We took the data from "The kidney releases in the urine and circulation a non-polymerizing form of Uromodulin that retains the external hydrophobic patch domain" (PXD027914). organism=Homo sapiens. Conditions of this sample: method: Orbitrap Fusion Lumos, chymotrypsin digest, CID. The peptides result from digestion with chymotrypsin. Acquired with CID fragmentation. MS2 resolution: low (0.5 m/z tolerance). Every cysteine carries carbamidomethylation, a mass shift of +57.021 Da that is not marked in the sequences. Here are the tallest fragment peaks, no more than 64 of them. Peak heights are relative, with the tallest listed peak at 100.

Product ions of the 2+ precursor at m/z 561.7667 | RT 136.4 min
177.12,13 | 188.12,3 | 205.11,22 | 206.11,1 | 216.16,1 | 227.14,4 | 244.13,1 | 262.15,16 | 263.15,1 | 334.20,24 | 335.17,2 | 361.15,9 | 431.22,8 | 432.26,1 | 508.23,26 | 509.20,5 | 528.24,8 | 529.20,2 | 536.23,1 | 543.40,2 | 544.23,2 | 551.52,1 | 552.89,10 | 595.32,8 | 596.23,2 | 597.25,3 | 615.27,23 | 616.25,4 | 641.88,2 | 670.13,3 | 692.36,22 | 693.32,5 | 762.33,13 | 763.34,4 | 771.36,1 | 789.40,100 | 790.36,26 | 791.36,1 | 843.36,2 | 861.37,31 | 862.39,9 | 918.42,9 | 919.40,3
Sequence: GFEPPSFVGW
Assignment confidence: 0.99
Theoretical neutral mass: 1121.5182 Da | Share of listed intensity explained: 93% | Bond coverage: 6 of 9 | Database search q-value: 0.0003 | Neutral mass: 1121.519 Da | Termini: one end was not made by the enzyme
Annotation: a2 at 177.12, y1 or b2 at 205.11, y2-18 at 244.13, y2 at 262.15, b3 at 334.20, y3 at 361.15, b4 at 431.22, b4 M+1 at 432.26, y4 at 508.23, y4 M+1 at 509.20, b5 at 528.24, b5 M+1 at 529.20, p-18^2+ at 552.89, y5 at 595.32, y5 M+1 at 596.23, b6-18 at 597.25, b6 at 615.27, b6 M+1 at 616.25, y6 at 692.36, y6 M+1 at 693.32, b7 at 762.33, b7 M+1 at 763.34, y7-18 at 771.36, y7 at 789.40, y7 M+1 at 790.36, b8-18 at 843.36, b8 at 861.37, b8 M+1 at 862.39, y8 or b9 at 918.42